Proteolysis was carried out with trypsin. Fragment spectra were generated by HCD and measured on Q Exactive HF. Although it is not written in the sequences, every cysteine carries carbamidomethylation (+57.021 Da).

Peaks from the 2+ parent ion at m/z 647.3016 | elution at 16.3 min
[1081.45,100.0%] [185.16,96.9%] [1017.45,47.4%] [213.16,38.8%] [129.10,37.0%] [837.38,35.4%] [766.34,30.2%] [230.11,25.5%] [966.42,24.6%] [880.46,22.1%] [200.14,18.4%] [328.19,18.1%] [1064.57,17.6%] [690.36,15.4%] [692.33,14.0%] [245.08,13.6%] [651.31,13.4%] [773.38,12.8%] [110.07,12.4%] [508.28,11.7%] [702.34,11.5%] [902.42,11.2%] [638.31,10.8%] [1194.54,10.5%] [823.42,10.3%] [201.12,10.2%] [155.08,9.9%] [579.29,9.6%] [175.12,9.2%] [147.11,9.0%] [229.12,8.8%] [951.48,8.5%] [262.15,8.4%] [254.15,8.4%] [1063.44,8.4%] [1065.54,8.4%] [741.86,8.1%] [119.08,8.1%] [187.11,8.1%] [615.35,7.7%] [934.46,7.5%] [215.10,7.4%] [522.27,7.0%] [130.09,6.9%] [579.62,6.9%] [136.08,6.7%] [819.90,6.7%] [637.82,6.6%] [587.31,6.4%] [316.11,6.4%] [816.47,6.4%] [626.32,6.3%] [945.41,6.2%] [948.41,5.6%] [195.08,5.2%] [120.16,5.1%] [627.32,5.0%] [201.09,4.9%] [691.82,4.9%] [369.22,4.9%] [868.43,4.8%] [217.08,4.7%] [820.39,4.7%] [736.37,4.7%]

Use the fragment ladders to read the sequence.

For precursor m/z 647.3016 and charge 2+: neutral mass 1292.589 Da.

y ions in order from the C-terminus, measured from water plus a proton (19.018):
y1 175.12: +156.10 = R
y2 262.15: +87.03 = S
y4 522.27: +260.12 = a gap (could be L/I + M(+15.99), or P + Y, in either order)
y5 651.31: +129.04 = E
y6 766.34: +115.03 = D
y7 837.38: +71.04 = A
y8 966.42: +129.04 = E
y9 1081.45: +115.03 = D
y10 1194.54: +113.09 = L/I
Gap from the last y ion to MH+: 99.06 = V

Start at 1.007 (a proton) and follow the b series from the N-terminus:
b2 213.16: +212.15 = a gap (could be L/I + V, in either order)
b3 328.19: +115.03 = D

That gives VLDEADE<gap 260.12>SR; these steps do not settle the rest. L stands for leucine or isoleucine, which have the same mass.

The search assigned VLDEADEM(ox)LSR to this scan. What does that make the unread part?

260.12 = M(ox)L (calculated 260.119)
The whole peptide comes to 1292.592 Da, against 1292.589 measured.

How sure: high
Fragment ions: 175.12 is y1, 262.15 is y2, 522.27 is y4, 651.31 is y5, 766.34 is y6, 837.38 is y7, 966.42 is y8, 1081.45 is y9, 1194.54 is y10, 213.16 is b2, 328.19 is b3, 587.31 is y5-CH4SO, 702.34 is y6-CH4SO, 773.38 is y7-CH4SO, 902.42 is y8-CH4SO, 948.41 is y8-H2O, 1017.45 is y9-CH4SO, 1063.44 is y9-H2O, 185.16 is a2, 201.09 is int EA, 201.12 is int LS, 217.08 is int DE-CO, 229.12 is int LD, 245.08 is int DE, 316.11 is int DEA